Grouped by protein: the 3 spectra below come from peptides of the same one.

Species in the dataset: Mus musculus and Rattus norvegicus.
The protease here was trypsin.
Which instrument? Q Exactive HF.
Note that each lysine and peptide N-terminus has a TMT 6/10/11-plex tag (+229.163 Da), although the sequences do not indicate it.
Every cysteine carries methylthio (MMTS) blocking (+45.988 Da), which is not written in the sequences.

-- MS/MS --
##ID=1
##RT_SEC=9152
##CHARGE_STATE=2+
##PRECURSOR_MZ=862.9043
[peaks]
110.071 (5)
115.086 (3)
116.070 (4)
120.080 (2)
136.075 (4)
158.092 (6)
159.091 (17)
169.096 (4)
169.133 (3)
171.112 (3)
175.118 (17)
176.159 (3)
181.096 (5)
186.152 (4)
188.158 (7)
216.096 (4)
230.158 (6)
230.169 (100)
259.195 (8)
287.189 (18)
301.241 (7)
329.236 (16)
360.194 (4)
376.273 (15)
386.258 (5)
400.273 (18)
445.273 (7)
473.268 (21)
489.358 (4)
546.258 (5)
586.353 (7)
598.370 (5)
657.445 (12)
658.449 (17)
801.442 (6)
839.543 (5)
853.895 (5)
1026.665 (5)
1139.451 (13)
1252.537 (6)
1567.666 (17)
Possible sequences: {"GWLSQCAASGENAR": "99%"}
Assigned peaks: 175.12 (y(1) +R) | 360.19 (y(3) +NA) | 546.26 (y(5) +GE) | 1139.45 (y(11)) | 1252.54 (y(12) +L) | 287.19 (b(1) +G) | 473.27 (b(2) +W) | 586.35 (b(3) +L) | 801.44 (b(5) +SQ) | 158.09 (y(1)-NH3) | 259.20 (a(1)) | 445.27 (a(2)) | 853.90 (prec-H2O(2+)) | 216.10 (int(ASG)) | 159.09 (Imm-W) | 230.17 (intact tag)

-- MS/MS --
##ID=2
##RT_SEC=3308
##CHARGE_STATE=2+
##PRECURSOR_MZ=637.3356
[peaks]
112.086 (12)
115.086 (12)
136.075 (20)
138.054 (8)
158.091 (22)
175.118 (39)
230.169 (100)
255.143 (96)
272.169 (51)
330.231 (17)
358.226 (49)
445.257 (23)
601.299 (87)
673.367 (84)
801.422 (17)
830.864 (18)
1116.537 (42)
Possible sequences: {"QSLDGASNPR": "99%"}
Assigned peaks: 175.12 (y(1) +R) | 272.17 (y(2) +P) | 601.30 (y(6)) | 358.23 (b(1) +Q) | 445.26 (b(2) +S) | 673.37 (b(4) +LD) | 801.42 (b(6) +GA) | 158.09 (y(1)-NH3) | 255.14 (y(2)-NH3) | 330.23 (a(1)) | 112.09 (Imm-R-NH3) | 230.17 (intact tag)

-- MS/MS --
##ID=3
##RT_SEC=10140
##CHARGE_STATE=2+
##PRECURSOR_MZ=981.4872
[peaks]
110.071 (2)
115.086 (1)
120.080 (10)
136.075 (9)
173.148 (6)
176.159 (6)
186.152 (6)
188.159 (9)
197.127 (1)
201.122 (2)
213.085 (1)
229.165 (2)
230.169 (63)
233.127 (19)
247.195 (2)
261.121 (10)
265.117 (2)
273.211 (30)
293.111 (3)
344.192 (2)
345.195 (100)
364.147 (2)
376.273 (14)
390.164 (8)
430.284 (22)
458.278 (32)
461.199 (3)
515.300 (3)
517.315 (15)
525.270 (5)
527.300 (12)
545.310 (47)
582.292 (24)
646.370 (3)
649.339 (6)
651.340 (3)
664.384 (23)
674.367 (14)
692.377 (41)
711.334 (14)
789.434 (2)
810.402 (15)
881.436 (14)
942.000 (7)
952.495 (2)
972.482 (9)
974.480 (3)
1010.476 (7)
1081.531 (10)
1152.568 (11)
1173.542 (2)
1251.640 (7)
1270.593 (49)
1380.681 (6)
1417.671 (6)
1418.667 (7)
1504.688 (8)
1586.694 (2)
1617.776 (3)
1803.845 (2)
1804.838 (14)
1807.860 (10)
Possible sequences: {"DLSFPYEAVEGCK": "99%"}
Assigned peaks: 376.27 (y(1) +K) | 525.27 (y(2) +C) | 582.29 (y(3) +G) | 711.33 (y(4) +E) | 810.40 (y(5) +V) | 881.44 (y(6) +A) | 1010.48 (y(7) +E) | 1173.54 (y(8) +Y) | 1270.59 (y(9) +P) | 1417.67 (y(10) +F) | 1504.69 (y(11) +S) | 1617.78 (y(12) +L) | 345.20 (b(1) +D) | 458.28 (b(2) +L) | 545.31 (b(3) +S) | 692.38 (b(4) +F) | 789.43 (b(5) +P) | 952.50 (b(6) +Y) | 1081.53 (b(7) +E) | 1152.57 (b(8) +A) | 1251.64 (b(9) +V) | 1380.68 (b(10) +E) | 1586.69 (b(12) +GC) | 527.30 (b(3)-H2O) | 674.37 (b(4)-H2O) | 430.28 (a(2)) | 517.32 (a(3)) | 664.38 (a(4)) | 972.48 (prec-H2O(2+)) | 201.12 (int(LS)) | 233.13 (int(PY-CO)) | 261.12 (int(PY)) | 265.12 (int(YE-CO)) | 293.11 (int(YE)) | 364.15 (int(YEA)) | 390.16 (int(PYE)) | 461.20 (int(PYEA)) | 120.08 (Imm-F) | 136.08 (Imm-Y) | 230.17 (intact tag) | 1418.67 (y(10) isotope)

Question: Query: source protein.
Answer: A-kinase anchor protein 1, mitochondrial (Akap1, O88884, Rattus norvegicus).

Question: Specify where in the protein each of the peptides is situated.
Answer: DLSFPYEAVEGCK (149-161), GWLSQCAASGENAR (173-186), QSLDGASNPR (424-433).

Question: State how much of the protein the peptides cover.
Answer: Coverage = 37/854 residues = 4%.